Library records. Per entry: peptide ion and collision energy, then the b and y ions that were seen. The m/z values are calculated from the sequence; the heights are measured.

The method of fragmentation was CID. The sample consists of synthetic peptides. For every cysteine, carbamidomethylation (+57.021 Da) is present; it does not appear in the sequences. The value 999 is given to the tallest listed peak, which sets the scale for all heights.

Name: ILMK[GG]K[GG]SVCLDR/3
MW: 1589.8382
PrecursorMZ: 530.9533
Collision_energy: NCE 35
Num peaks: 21
175.119 10 y1
227.175 80 b2
282.134 20 y4^2+
290.146 10 y2
331.668 10 y5^2+
375.184 30 y6^2+
403.230 30 y3
421.749 30 b5^2+
465.265 30 b6^2+
496.253 50 y7^2+
514.800 70 b7^2+
563.261 190 y4
594.815 20 b8^2+
600.354 30 b4
617.322 160 y8^2+
662.329 40 y5
682.842 999 y9^2+
708.871 10 b10^2+
739.384 120 y10^2+
749.361 50 y6
842.492 10 b5

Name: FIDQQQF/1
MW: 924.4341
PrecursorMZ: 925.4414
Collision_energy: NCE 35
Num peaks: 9
294.145 10 y2
376.187 60 b3
422.203 100 y3
504.245 150 b4
550.262 40 y4
632.304 739 b5
665.289 180 y5
760.362 999 b6
778.373 20 y6

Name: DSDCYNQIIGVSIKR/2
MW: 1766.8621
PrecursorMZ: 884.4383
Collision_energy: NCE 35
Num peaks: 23
303.214 30 y2
386.756 10 y7^2+
416.298 50 y3
478.124 30 b4
503.330 529 y4
564.348 20 y10^2+
602.398 110 y5
641.187 90 b5
645.880 50 y11^2+
659.420 999 y6
725.895 749 y12^2+
755.230 70 b6
772.504 719 y7
783.409 160 y13^2+
826.925 849 y14^2+
996.373 230 b8
1013.647 180 y9
1109.457 120 b9
1127.690 320 y10
1166.478 40 b10
1265.547 120 b11
1290.753 90 y11
1352.579 10 b12

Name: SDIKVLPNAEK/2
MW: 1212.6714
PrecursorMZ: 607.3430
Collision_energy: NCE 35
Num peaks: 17
276.155 10 y2
316.150 30 b3
347.193 10 y3
444.245 50 b4
449.771 150 y8^2+
461.235 10 y4
506.314 999 y9^2+
543.314 150 b5
558.288 330 y5
563.827 20 y10^2+
656.398 150 b6
671.372 370 y6
753.451 10 b7
770.441 599 y7
898.536 120 y8
938.531 20 b9
1067.573 50 b10

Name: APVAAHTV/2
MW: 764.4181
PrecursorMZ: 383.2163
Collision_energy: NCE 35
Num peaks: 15
169.097 250 b2
219.134 50 y2
268.166 190 b3
299.171 190 y6^2+
324.677 130 b7^2+
339.203 350 b4
347.698 999 y7^2+
356.193 40 y3
410.240 30 b5
427.230 150 y4
498.267 470 y5
547.299 60 b6
597.336 529 y6
648.346 10 b7
694.388 30 y7

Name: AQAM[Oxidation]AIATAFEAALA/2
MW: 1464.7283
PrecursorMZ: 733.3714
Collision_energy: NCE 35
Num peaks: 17
274.176 48 y3
474.256 143 y5
489.213 95 b5
602.297 999 b6
621.324 714 y6
673.334 571 b7
692.361 523 y7
774.381 333 b8
793.409 428 y8
845.419 761 b9
864.446 761 y9
977.530 95 y10
992.487 238 b10
1048.567 95 y11
1121.530 95 b11
1192.567 143 b12
1263.604 619 b13